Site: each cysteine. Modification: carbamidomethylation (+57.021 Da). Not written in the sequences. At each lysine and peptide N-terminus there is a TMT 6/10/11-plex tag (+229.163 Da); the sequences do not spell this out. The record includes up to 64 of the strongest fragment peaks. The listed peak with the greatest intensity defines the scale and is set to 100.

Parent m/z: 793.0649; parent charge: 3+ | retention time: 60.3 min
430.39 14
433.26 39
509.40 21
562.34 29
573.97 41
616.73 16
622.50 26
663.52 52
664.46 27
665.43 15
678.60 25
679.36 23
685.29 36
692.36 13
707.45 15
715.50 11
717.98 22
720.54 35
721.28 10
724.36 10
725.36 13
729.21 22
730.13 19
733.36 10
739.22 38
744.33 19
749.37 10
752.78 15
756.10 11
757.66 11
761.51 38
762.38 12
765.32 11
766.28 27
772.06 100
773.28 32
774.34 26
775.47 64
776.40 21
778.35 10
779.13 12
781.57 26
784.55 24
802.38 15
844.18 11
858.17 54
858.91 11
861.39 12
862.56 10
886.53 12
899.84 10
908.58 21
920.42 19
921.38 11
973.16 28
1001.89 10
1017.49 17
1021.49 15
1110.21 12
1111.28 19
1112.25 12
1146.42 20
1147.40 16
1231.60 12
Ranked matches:
1) DREEEEEPLTEQTEGK (99%)
Chemical formula: C93[13C]8H163N23[15N]2O40
Matched intensity: 36%
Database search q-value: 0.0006
Order taken from the database: D1-E6, E11-Q12, G15-K16
Assigned peaks: 433.26 y2+, 509.40 b6++, 562.34 y3+, 573.97 b7++, 616.73 y9++, 622.50 b8++, 663.52 y4+, 664.46 y4+ isotope, 720.54 b10-H2O++, 858.17 b12++, 908.58 b13++, 920.42 y6+, 921.38 y6+ isotope, 973.16 b14++, 1017.49 b6+, 1021.49 y7+, 1146.42 b7+, 1147.40 b7+ isotope, 1231.60 y9+

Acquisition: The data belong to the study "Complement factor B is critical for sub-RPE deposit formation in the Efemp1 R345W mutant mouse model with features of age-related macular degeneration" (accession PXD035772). The sample under study is from Mus musculus. Digested with trypsin. MS2 spectra: CID, acquired on Orbitrap Fusion Lumos. Fragment tolerance: 0.5 m/z.